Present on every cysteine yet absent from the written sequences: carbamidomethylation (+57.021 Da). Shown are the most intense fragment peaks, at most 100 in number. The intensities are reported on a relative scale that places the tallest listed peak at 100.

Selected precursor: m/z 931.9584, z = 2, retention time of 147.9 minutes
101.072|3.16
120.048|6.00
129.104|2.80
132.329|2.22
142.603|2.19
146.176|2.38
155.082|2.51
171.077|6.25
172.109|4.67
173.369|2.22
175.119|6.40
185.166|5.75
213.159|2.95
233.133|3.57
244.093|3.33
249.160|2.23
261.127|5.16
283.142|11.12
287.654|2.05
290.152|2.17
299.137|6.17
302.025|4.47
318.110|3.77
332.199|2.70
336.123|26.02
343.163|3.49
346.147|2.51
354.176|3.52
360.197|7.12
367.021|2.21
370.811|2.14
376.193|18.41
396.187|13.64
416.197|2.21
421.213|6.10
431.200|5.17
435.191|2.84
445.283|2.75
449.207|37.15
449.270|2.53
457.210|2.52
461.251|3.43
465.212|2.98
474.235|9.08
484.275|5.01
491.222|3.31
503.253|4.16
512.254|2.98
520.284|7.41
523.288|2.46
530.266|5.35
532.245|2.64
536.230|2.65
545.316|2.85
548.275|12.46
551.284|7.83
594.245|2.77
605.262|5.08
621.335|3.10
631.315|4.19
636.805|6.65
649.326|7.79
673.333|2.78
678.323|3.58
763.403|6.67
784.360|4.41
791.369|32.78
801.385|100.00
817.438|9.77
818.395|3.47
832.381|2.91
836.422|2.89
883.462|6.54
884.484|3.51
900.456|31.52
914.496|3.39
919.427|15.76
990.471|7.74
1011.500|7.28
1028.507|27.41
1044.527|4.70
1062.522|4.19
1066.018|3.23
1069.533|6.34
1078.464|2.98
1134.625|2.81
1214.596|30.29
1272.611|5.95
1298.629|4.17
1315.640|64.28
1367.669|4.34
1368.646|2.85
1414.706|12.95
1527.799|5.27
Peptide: STM(ox)LVTWQVPVNDGGSR
Confidence in the match: secure
Lower-ranked matches: n/a
Elemental formula: C79H127N23O27S | Calculated monoisotopic mass: 1861.8992 Da | Error: +1.6 ppm | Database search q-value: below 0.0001 | From protein: Titin (TTN, Q8WZ42) | Species: Homo sapiens | Neutral mass: 1861.902 Da | Order taken from the database: S1-M3, P10-V11, G14-S16
Labelled peaks:
- imm Q, 101.072
- b2-18, 171.077
- y1, 175.119
- internal LV-28, 185.166
- internal LV, 213.159
- internal M(ox)L-28, 233.133
- internal M(ox)L, 261.127
- b3-18, 318.110
- b3, 336.123
- internal M(ox)LV, 360.197
- y4, 376.193
- a4, 421.213
- b4-18, 431.200
- b4, 449.207
- b5-64, 484.275
- y5, 491.222
- a5, 520.284
- b5-18, 530.266
- b5, 548.275
- y6, 605.262
- b6-18, 631.315
- b6, 649.326
- y8-17, 784.360
- y8, 801.385
- y9, 900.456
- y10, 1028.507
- b9-18, 1044.527
- b9, 1062.522
- y11, 1214.596
- y12-17, 1298.629
- y12, 1315.640
- y13, 1414.706
- y14, 1527.799

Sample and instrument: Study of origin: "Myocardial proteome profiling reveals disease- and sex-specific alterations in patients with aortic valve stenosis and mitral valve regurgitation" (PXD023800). The specimen is from Homo sapiens. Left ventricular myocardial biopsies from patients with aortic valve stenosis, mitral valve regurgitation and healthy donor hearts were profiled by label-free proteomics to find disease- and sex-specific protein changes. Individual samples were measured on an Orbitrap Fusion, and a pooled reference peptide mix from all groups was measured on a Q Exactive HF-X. The sample was digested using trypsin. Fragmentation: HCD.